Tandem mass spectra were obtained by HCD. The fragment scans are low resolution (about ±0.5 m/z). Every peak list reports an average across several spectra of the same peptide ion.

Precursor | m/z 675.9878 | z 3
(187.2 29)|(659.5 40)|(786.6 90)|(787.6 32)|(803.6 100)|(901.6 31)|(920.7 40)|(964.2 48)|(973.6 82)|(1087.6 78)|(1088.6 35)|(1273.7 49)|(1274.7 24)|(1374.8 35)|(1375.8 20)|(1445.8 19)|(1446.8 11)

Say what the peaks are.
y6 = 786.6; y7 = 901.6; y9 = 1087.6; y10 = 1273.7; y11 = 1374.8; y12 = 1445.8; y13++ = 803.6; y15++ = 920.7; y16++ = 964.2; b2 = 187.2; y6 iso1 = 787.6; y9 iso1 = 1088.6; y10 iso1 = 1274.7; y11 iso1 = 1375.8; y12 iso1 = 1446.8

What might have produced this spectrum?
VSAYC(cam)ATWDADKPLSWR (secure)

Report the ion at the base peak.
The signal at m/z 803.6 corresponds to y13++, namely the last 13 residues (CATWDADKPLSWR), charge 2+.

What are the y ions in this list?
y6, y7, y9, y10, y11, y12, y13, y15 and y16.